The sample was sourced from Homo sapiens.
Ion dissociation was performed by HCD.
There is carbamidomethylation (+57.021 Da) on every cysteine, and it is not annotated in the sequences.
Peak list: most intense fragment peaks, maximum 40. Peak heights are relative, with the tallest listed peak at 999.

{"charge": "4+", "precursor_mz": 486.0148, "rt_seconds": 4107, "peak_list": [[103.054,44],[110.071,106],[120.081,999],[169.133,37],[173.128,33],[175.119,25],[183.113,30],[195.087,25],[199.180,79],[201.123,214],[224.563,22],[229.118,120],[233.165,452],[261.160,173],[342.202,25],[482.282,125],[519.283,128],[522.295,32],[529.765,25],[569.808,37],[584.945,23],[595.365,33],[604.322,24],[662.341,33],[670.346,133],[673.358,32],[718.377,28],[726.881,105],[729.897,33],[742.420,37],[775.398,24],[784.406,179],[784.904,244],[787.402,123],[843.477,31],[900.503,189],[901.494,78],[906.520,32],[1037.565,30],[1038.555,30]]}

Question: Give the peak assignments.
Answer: F immonium 120.08, a2 233.17, y14^2 iso1 784.90, int(ID-CO) 201.12, y8 900.50, y14^2 784.41, b2 261.16, y12^2 670.35, y9^2 519.28, y4 482.28, int(ID) 229.12, H immonium 110.07, y13^2 726.88, y10^2 569.81, y5 595.37, y7 843.48, y9 1037.57, y13-NH3^2 718.38, int(HG) 195.09, y1 175.12, int(LID) 342.20, y11-H2O^2 604.32, y14-H2O^2 775.40

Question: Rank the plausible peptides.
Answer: FLIDLNSTHGTFLGHIR (prob. 0.99)